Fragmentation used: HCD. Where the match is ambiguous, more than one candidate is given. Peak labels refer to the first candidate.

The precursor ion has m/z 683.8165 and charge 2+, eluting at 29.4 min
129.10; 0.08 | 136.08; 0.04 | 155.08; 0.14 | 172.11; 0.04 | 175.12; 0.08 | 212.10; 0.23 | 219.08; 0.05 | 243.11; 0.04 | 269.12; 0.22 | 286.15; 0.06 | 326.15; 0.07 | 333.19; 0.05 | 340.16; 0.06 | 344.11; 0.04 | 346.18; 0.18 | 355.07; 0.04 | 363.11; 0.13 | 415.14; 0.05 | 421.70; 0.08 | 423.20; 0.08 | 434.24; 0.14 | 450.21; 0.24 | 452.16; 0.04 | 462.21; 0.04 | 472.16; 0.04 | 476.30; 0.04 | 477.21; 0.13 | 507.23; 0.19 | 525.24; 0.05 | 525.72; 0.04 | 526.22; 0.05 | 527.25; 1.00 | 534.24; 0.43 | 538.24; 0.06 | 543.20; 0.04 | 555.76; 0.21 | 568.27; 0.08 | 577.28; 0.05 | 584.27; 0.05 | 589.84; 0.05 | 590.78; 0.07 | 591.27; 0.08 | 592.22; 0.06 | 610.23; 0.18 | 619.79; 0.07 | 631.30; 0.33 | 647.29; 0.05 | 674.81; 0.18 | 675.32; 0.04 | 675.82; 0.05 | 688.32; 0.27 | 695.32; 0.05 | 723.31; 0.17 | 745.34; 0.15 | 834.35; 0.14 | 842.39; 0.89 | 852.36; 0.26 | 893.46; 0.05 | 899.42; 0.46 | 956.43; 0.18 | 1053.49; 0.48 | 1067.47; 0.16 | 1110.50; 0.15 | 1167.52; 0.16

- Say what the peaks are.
  175.12 y1, 346.18 y3, 534.24 y5, 631.30 y6, 688.32 y7, 745.34 y8, 842.39 y9, 421.70 y9++, 899.42 y10, 450.21 y10++, 956.43 y11, 1053.49 y12, 527.25 y12++, 1110.50 y13, 555.76 y13++, 1167.52 y14, 584.27 y14++, 619.79 y15++, 525.24 b8, 507.23 b8-H2O, 172.11 a3, 674.81 precursor-H2O++, 155.08 internal-GP, 212.10 internal-GGP, 269.12 internal-GGPG, 423.20 internal-PGGPGG

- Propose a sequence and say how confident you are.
  GAAGGPGGPGGPGMGNR - very strong

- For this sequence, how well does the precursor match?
  The theoretical m/z is 683.8177, which gives an error of -1.7 ppm.

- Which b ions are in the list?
  b8.

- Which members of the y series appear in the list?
  y1, y3, y5, y6, y7, y8, y9, y10, y11, y12, y13, y14 and y15.